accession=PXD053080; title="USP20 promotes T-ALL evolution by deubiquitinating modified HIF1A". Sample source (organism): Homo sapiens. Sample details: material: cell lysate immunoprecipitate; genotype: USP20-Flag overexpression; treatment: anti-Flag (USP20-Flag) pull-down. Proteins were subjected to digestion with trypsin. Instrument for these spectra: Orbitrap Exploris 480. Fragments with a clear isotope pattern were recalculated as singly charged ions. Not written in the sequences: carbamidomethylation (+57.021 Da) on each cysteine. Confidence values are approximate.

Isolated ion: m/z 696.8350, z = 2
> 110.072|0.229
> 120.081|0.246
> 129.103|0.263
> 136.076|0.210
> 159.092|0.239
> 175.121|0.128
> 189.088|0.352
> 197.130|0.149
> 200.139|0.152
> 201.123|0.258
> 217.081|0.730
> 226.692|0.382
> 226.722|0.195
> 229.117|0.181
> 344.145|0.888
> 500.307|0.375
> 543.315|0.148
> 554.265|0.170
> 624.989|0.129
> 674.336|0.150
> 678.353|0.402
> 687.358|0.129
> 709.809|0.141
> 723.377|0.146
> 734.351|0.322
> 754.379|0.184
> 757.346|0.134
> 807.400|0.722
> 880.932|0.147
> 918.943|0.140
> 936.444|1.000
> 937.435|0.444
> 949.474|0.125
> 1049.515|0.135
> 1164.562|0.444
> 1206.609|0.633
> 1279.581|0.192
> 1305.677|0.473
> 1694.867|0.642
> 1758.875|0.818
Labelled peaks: 120.08 (F immonium); 175.12 (y1); 201.12 (a2); 229.12 (b2); 344.15 (b3); 678.35 (y5); 807.40 (y6); 936.44 (y7); 1049.52 (y8); 1164.56 (y9); 1279.58 (y10)
First choice: LDDIEEFENIR - near certain, 99%
Precursor error: -1.0 ppm | Explained intensity: 35% | Observed mass: 1391.655 Da